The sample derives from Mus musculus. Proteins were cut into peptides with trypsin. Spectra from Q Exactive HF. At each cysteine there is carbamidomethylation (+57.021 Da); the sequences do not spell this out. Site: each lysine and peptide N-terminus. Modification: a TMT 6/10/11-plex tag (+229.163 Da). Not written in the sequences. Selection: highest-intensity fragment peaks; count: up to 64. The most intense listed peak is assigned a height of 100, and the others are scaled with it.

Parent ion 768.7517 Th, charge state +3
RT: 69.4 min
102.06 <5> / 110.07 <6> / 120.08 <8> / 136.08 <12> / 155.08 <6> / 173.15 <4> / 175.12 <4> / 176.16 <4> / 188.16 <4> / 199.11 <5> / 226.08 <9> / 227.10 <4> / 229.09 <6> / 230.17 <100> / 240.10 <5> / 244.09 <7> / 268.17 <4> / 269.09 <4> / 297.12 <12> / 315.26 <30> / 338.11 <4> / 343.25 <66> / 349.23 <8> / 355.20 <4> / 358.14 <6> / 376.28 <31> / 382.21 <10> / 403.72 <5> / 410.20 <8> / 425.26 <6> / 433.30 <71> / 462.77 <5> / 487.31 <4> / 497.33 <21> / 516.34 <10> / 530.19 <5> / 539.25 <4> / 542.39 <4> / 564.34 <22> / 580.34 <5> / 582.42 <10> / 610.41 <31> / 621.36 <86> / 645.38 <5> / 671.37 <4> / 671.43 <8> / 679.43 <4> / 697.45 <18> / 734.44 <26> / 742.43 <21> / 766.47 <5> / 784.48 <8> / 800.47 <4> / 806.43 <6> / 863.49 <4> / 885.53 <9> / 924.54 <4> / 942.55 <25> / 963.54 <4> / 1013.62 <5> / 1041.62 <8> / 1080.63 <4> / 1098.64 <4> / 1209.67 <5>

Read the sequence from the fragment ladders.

The neutral mass calculated from the precursor m/z 768.7517 and charge 3+ is 2303.233 Da.

We read the y series from the C-terminus, starting from water plus a proton (19.018):
y1 376.28: +357.26 = K(+229.16)
y2 433.30: +57.02 = G
y3 564.34: +131.04 = M
y4 621.36: +57.02 = G
y5 734.44: +113.08 = L/I
y6 863.49: +129.05 = E
Going from the last y ion to the whole peptide (MH+): 1440.75 = an unresolved gap

For the b series, read from the N-terminus and start from a proton (1.007):
b1 343.25: +342.24 = L/I with the terminal +229.16
b3 497.33: +154.08 = possibly G + P
b4 610.41: +113.08 = L/I
b5 697.45: +87.04 = S
b6 784.48: +87.03 = S
b7 885.53: +101.05 = T
b8 942.55: +57.02 = G
b9 1041.62: +99.07 = V
b10 1098.64: +57.02 = G

From b 1098.64, y 863.49 and the neutral mass: 343.12 = an unresolved gap

From these steps alone: L{154.08}LSSTGVG{343.12}ELGMGK. Mass does not tell L from I, so L stands for either.

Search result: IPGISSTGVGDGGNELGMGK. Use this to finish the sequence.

PG weighs 154.074, for the gap of 154.08.
DGGN weighs 343.113, for the gap of 343.12.
Whole peptide: calculated 2303.220 Da, measured 2303.233.

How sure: 99%
Fragment assignments: 230.17 [intact tag] | 621.36 [y4] | 433.30 [y2] | 343.25 [b1] | 610.41 [b4] | 376.28 [y1] | 315.26 [a1] | 734.44 [y5] | 942.55 [b8] | 564.34 [y3] | 497.33 [b3] | 697.45 [b5] | 582.42 [a4] | 226.08 [internal NE-H2O] | 885.53 [b7] | 1041.62 [b9] | 784.48 [b6] | 244.09 [internal NE] | 155.08 [internal PG] | 358.14 [internal GGNE] | 229.09 [internal GGN] | 766.47 [b6-H2O] | 1013.62 [a9] | 102.06 [Imm-E] | 863.49 [y6] | 355.20 [internal PGIS] | 924.54 [b8-H2O] | 268.17 [internal PGI] | 679.43 [b5-H2O] | 1098.64 [b10] | 1080.63 [b10-H2O]